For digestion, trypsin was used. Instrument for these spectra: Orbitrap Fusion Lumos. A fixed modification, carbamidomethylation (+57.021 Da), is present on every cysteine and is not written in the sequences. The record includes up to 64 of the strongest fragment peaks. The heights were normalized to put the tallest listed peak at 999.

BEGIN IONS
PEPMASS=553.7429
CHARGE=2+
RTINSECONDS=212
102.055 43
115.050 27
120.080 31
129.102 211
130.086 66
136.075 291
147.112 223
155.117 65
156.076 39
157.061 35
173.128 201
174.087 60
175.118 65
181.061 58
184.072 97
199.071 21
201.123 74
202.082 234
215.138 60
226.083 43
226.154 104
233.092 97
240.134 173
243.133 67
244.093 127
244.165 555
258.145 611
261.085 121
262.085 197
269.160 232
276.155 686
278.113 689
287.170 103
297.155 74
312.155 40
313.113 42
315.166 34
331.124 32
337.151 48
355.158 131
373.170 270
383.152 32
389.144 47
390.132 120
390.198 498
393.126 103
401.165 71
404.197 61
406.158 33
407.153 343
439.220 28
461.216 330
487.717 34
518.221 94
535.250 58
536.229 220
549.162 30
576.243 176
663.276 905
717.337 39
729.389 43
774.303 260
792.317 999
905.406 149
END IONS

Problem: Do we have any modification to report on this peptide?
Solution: No, there is none to report.

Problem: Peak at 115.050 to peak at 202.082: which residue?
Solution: Spacing 87.032 -> serine (S), residue mass 87.032.

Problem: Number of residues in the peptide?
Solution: Residues: 11.

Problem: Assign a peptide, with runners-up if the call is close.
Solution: GGSLESDGCPK (confidence 0.99)

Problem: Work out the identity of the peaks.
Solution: 147.11 y1 | 244.17 y2 | 404.20 y3 | 461.22 y4 | 576.24 y5 | 663.28 y6 | 792.32 y7 | 905.41 y8 | 115.05 b2 | 202.08 b3 | 315.17 b4 | 129.10 y1-H2O | 130.09 y1-NH3 | 226.15 y2-H2O | 774.30 y7-H2O | 487.72 y9-H2O^2 | 184.07 b3-H2O | 297.16 b4-H2O | 174.09 a3 | 287.17 a4 | 240.13 internal GSL-H2O | 258.15 internal GSL | 102.06 Imm-E